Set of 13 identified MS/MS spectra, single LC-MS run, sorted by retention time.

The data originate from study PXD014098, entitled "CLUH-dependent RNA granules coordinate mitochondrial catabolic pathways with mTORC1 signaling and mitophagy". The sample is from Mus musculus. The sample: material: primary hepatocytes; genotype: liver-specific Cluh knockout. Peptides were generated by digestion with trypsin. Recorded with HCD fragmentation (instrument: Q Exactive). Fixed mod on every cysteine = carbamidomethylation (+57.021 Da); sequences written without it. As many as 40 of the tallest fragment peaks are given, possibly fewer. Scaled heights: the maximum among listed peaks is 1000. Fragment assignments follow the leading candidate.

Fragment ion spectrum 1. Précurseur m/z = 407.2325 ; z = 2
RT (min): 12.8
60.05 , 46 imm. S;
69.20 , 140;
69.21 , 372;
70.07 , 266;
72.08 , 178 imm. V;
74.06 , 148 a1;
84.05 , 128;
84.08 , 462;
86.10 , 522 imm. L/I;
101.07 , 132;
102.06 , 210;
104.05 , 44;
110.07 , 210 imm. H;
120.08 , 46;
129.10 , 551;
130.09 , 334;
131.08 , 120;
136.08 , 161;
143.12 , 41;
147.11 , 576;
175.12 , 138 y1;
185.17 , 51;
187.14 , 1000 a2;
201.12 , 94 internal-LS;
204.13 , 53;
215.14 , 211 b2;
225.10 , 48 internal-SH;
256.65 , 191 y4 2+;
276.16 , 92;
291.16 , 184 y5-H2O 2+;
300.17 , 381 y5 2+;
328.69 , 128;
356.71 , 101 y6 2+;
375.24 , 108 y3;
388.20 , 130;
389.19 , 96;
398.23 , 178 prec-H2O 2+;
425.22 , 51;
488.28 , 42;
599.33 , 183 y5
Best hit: TLSHTVR
Confidence: 0.98
Modified residues: none
Calculated mass: 812.4505 Da
Error: -0.0 ppm
Source protein: Mitochondrial potassium channel (Ccdc51, Q3URS9)
Neutral mass: 812.450 Da

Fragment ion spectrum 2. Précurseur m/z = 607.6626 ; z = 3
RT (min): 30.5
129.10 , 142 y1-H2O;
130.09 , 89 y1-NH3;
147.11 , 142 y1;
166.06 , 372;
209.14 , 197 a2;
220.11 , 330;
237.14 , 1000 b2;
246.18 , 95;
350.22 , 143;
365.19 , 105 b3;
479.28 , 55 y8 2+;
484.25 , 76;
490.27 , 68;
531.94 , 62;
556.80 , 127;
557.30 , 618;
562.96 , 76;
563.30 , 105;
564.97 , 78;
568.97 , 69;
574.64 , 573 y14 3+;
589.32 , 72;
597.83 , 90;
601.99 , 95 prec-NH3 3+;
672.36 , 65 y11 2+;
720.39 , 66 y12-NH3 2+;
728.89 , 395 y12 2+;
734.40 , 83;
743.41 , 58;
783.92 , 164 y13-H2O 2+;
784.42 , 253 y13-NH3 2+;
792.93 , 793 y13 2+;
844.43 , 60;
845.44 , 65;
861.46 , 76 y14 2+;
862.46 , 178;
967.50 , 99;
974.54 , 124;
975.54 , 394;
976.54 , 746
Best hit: VHQLEQEQARRDALK
Confidence: 0.90
Modified residues: none
Calculated mass: 1819.9653 Da
Error: +0.4 ppm
Source protein: BSD domain-containing protein 1 (Bsdc1, Q80Y55)
Neutral mass: 1819.966 Da

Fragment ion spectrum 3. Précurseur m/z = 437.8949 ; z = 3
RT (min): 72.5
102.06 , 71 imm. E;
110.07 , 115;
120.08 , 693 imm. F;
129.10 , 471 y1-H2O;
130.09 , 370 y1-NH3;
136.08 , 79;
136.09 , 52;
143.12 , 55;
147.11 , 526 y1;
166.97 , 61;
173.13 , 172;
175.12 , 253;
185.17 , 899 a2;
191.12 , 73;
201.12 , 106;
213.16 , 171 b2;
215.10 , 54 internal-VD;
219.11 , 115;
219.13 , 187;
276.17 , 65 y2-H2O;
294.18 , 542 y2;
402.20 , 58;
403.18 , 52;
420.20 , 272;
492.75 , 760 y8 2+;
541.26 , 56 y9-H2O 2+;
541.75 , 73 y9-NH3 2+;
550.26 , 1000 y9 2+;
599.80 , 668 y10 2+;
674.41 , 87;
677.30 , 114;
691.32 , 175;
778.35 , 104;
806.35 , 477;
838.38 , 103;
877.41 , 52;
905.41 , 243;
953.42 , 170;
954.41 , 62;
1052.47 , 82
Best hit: IVDGSRFNEFK
Confidence: 0.99
Modified residues: none
Calculated mass: 1310.6619 Da
Error: +0.7 ppm
Source protein: Methylcrotonoyl-CoA carboxylase beta chain, mitochondrial (Mccc2, Q3ULD5)
Neutral mass: 1310.663 Da

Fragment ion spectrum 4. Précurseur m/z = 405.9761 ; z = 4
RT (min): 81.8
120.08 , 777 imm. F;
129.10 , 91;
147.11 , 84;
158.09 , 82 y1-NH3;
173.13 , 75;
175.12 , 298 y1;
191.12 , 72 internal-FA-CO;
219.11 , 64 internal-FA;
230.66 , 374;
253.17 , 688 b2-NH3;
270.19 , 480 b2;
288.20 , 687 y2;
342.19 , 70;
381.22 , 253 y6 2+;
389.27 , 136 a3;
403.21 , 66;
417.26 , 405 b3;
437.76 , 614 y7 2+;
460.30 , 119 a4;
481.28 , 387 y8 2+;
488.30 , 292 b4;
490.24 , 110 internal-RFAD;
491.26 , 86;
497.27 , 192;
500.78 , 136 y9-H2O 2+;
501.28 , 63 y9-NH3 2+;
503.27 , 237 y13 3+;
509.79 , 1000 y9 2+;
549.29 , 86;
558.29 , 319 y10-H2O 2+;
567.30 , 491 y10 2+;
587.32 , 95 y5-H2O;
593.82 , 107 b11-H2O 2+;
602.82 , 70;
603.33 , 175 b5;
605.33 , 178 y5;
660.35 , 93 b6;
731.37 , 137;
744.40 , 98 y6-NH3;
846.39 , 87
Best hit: LRFADGSIRTSELR
Confidence: 0.99
Modified residues: none
Calculated mass: 1619.8744 Da
Error: +0.6 ppm
Source protein: Succinate dehydrogenase [ubiquinone] flavoprotein subunit, mitochondrial (Sdha, Q8K2B3)
Neutral mass: 1619.875 Da

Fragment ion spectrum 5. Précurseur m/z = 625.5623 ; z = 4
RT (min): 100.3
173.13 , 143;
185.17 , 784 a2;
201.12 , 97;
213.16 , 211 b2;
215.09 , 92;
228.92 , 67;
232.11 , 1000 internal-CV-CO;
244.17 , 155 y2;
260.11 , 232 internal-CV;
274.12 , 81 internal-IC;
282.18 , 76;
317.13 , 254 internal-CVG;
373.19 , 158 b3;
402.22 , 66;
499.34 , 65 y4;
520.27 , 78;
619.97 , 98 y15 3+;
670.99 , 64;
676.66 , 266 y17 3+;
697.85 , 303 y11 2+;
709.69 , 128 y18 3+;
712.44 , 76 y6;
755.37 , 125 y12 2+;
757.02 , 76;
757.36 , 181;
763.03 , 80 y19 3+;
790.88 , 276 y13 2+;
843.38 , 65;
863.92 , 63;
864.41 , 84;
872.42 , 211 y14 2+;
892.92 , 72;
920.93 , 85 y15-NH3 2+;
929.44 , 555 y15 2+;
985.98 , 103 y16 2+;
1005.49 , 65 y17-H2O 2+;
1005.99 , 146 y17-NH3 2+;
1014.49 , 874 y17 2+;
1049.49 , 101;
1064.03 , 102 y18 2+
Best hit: VICVGLNYADHCQEQNVRVPK
Confidence: 0.99
Modified residues: only the fixed ones
Calculated mass: 2498.2158 Da
Error: +1.7 ppm
Source protein: Oxaloacetate tautomerase Fahd2a, mitochondrial (Fahd2a, Q3TC72)
Neutral mass: 2498.220 Da

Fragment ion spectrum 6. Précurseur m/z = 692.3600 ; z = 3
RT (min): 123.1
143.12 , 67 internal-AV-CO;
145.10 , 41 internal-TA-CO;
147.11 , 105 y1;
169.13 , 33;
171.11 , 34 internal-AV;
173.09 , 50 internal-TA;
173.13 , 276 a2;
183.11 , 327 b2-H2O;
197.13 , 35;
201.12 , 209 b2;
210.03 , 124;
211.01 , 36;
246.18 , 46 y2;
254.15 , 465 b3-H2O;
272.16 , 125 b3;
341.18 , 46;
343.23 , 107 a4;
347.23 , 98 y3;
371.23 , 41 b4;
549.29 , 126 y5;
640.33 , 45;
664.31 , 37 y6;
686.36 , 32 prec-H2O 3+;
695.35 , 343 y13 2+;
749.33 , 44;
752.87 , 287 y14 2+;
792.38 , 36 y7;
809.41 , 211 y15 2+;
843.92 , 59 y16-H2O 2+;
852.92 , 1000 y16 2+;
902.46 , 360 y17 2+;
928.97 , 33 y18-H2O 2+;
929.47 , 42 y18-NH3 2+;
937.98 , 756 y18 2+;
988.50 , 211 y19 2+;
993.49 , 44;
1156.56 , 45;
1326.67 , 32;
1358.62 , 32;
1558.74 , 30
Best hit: VTAVSIDGAERALQDSDTVK
Confidence: 0.99
Modified residues: none
Calculated mass: 2074.0542 Da
Error: +1.9 ppm
Source protein: Torsin-1A-interacting protein 2 (Tor1aip2, Q8BYU6)
Neutral mass: 2074.058 Da

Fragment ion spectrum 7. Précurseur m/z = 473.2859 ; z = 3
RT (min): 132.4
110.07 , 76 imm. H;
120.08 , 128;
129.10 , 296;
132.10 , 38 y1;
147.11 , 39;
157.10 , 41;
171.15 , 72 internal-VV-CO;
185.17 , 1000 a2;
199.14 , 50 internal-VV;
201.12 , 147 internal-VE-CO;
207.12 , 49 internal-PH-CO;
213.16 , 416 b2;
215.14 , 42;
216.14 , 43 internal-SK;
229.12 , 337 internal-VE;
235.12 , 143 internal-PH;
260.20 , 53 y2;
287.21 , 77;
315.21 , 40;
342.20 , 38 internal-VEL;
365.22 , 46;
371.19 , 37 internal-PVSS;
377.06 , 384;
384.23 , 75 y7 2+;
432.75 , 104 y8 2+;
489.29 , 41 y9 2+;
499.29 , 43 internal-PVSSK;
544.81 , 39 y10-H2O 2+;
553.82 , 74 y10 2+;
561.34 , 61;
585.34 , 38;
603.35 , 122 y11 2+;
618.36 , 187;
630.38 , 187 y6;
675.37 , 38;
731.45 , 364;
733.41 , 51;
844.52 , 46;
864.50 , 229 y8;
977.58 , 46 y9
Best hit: LVVELPHPVSSKL
Confidence: 0.99
Modified residues: none
Calculated mass: 1416.8341 Da
Error: +1.3 ppm
Source protein: Prostaglandin reductase-3 (Ptgr3, Q8BGC4)
Neutral mass: 1416.836 Da

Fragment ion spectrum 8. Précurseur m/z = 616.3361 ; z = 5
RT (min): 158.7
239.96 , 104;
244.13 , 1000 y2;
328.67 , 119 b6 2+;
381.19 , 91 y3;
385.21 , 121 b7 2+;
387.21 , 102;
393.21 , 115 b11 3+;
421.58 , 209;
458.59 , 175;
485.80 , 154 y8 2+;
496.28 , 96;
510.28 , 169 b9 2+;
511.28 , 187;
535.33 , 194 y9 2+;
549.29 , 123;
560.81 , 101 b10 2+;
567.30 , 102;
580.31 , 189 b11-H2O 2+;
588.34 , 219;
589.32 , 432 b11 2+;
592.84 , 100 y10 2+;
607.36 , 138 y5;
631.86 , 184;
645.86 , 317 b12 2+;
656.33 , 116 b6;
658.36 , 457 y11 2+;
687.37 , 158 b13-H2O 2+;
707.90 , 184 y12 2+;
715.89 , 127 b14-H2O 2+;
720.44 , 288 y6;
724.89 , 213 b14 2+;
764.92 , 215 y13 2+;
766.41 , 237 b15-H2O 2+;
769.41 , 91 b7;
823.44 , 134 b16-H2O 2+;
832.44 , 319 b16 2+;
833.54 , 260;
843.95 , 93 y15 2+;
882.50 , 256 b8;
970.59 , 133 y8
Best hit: FRGGTHLLHTGLTGTNVMDVHLLILHPQ
Confidence: 0.99
Modified residues: none
Calculated mass: 3076.6393 Da
Error: +1.6 ppm
Source protein: Glycerate kinase (Glyctk, Q8QZY2)
Neutral mass: 3076.644 Da

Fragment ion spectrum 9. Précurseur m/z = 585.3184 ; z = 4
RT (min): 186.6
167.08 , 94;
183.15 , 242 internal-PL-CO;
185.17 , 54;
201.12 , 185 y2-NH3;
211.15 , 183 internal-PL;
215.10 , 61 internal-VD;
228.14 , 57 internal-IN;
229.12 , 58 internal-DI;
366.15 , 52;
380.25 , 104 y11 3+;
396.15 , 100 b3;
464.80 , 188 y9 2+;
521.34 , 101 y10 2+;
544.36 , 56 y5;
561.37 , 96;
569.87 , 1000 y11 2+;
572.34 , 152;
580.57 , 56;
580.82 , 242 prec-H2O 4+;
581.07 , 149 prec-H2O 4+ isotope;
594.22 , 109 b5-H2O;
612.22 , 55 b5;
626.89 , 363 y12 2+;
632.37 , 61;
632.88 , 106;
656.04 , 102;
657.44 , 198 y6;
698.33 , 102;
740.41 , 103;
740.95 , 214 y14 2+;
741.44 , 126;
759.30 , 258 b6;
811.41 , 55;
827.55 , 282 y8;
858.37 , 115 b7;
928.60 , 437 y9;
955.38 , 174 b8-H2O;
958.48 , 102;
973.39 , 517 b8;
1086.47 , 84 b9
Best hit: EEHESFVDINPLTGIILRGAK
Confidence: 0.99
Modified residues: none
Calculated mass: 2337.2329 Da
Error: +5.0 ppm
Source protein: Lysosome membrane protein 2 (Scarb2, O35114)
Neutral mass: 2337.244 Da

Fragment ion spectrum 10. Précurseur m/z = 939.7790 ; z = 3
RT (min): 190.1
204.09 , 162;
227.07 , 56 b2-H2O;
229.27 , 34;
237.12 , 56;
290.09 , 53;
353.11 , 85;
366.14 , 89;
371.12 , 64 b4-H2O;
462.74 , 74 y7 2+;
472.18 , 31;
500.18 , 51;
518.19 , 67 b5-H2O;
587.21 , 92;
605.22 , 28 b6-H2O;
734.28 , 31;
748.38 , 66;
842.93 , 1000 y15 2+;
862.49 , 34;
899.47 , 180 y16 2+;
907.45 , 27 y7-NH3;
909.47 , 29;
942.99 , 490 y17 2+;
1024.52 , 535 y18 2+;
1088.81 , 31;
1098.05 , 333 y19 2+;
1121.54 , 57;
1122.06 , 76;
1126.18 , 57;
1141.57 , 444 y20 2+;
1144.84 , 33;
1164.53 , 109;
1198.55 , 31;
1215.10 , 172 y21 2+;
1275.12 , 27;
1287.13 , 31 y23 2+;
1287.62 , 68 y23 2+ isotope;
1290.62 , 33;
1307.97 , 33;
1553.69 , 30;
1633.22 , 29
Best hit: EDGSFSFYSLPSGGYTVVPFYRGER
Confidence: 0.90
Modified residues: none
Calculated mass: 2816.3082 Da
Error: +2.5 ppm
Source protein: BOS complex subunit NOMO1 (Nomo1, Q6GQT9)
Neutral mass: 2816.315 Da

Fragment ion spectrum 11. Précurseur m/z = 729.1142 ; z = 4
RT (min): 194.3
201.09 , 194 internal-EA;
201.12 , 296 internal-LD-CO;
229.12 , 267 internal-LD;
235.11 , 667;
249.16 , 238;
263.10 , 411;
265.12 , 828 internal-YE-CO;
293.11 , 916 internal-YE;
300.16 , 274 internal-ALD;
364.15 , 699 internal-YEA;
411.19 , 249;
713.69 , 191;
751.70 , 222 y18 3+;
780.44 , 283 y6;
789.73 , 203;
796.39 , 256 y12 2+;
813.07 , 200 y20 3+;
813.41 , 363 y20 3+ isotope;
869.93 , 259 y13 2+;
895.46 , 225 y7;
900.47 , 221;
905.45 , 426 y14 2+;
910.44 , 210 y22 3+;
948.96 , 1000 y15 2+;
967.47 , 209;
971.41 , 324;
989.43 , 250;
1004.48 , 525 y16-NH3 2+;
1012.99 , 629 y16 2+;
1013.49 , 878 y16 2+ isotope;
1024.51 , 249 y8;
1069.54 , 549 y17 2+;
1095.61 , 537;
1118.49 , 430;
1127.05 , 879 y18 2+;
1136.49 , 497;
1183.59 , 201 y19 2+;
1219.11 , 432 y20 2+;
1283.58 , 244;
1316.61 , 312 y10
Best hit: ALYEALDLQSAFFKYEEDSYNRLK
Confidence: 0.99
Modified residues: none
Calculated mass: 2912.4232 Da
Error: +1.5 ppm
Source protein: Farnesyl pyrophosphate synthase (Fdps, Q920E5)
Neutral mass: 2912.428 Da

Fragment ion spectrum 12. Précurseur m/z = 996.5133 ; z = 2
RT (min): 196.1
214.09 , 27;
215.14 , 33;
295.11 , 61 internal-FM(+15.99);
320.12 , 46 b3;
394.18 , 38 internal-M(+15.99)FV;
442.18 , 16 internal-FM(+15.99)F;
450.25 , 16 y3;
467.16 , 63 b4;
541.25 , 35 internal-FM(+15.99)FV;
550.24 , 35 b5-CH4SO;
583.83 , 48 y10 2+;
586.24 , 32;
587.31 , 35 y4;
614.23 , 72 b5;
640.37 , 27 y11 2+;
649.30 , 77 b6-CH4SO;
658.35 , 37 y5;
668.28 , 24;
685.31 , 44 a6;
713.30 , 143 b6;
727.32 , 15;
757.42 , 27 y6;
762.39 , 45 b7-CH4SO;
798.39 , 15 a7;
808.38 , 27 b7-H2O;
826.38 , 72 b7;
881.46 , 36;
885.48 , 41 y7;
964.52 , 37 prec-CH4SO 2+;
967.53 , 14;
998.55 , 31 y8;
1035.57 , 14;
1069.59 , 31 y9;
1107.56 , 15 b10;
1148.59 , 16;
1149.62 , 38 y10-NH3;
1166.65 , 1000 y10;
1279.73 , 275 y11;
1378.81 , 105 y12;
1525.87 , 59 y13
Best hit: GDFM(+15.99)FVIPALQVAHFQR
Confidence: 0.99
Modified residues: oxidation on M4
Calculated mass: 1991.0087 Da
Error: +1.7 ppm
Neutral mass: 1991.012 Da

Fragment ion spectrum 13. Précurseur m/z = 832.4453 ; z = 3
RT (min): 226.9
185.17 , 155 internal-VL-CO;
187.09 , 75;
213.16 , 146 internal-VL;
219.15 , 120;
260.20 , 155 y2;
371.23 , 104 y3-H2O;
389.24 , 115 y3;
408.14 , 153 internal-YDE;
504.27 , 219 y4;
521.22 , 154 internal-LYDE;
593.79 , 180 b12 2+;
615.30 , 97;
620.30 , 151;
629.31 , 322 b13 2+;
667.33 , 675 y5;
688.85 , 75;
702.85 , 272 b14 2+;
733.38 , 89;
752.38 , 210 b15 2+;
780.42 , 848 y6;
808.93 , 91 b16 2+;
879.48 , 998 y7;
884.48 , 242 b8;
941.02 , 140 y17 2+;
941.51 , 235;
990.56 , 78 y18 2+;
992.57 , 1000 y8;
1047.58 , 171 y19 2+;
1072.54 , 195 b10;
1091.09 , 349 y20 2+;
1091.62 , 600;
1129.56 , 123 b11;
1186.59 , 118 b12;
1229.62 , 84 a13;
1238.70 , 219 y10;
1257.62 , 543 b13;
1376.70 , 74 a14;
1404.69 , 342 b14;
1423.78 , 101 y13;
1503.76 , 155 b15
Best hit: GAWSNVLRGMGGAFVLVLYDEIK
Confidence: 0.99
Modified residues: none
Calculated mass: 2494.3043 Da
Error: +3.9 ppm
Neutral mass: 2494.314 Da